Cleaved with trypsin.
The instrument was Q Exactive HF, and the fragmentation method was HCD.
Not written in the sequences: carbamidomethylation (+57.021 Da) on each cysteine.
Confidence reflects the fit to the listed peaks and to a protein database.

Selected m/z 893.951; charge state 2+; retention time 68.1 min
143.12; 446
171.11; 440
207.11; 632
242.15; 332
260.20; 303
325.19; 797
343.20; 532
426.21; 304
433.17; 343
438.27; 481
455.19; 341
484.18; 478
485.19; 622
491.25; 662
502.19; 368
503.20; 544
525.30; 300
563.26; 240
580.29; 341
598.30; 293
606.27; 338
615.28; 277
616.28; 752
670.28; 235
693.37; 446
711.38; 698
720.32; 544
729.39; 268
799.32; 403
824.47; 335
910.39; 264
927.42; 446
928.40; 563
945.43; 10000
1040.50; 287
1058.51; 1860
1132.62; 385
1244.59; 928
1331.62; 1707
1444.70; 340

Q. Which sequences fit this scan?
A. GIATLSWIPQNDSQEK 99%

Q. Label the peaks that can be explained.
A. 491.25 y4 | 606.27 y5 | 720.32 y6 | 945.43 y8 | 1058.51 y9 | 1244.59 y10 | 1331.62 y11 | 1444.70 y12 | 171.11 b2 | 242.15 b3 | 343.20 b4 | 729.39 b7 | 927.42 y8-H2O | 928.40 y8-NH3 | 1040.50 y9-H2O | 325.19 b4-H2O | 438.27 b5-H2O | 525.30 b6-H2O | 711.38 b7-H2O | 824.47 b8-H2O | 143.12 a2 | 455.19 int(PQND) | 670.28 int(PQNDSQ)